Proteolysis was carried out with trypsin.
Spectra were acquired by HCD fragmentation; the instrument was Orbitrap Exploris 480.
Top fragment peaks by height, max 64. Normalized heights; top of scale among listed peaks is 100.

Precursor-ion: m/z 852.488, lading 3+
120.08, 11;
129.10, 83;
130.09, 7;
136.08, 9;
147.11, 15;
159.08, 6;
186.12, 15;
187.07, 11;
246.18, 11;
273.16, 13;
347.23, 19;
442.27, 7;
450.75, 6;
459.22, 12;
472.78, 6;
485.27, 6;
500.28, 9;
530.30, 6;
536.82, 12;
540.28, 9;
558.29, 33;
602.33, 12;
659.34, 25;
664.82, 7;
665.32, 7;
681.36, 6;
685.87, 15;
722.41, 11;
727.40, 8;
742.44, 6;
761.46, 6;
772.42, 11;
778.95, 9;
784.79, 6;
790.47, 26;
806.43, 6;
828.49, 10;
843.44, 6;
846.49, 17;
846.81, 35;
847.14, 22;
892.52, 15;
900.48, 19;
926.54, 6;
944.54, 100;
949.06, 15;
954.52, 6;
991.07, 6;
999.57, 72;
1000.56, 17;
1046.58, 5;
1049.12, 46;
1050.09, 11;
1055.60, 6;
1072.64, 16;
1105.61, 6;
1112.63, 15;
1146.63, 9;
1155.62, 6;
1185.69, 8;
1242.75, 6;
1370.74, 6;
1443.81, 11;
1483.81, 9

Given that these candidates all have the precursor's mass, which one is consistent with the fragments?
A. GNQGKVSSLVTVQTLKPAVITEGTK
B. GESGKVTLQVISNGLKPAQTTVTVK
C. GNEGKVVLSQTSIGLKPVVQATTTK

B, GESGKVTLQVISNGLKPAQTTVTVK.

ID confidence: very strong
Ion assignments: 129.10 [y1-H2O], 130.09 [y1-NH3], 147.11 [y1], 159.08 [a2], 186.12 [internal GK], 187.07 [b2], 246.18 [y2], 273.16 [internal SGK], 347.23 [y3], 442.27 [internal VTLQ], 450.75 [b9++], 459.22 [b5], 472.78 [y9++], 500.28 [b10++], 530.30 [a6], 536.82 [y10++], 540.28 [b6-H2O], 558.29 [b6], 659.34 [b7], 685.87 [b14++], 722.41 [y14++], 772.42 [b8], 778.95 [y15++], 790.47 [y23+++], 828.49 [y16++], 846.49 [precursor-H2O+++], 846.81 [precursor-NH3+++], 892.52 [y17++], 900.48 [b9], 926.54 [y9-H2O], 944.54 [y9], 949.06 [y18++], 954.52 [b19++], 991.07 [y19-NH3++], 999.57 [y19++], 1046.58 [b21-H2O++], 1049.12 [y20++], 1055.60 [y10-NH3], 1072.64 [y10], 1112.63 [b11], 1146.63 [b23-H2O++], 1242.75 [y12], 1370.74 [b14], 1443.81 [y14], 1483.81 [b15]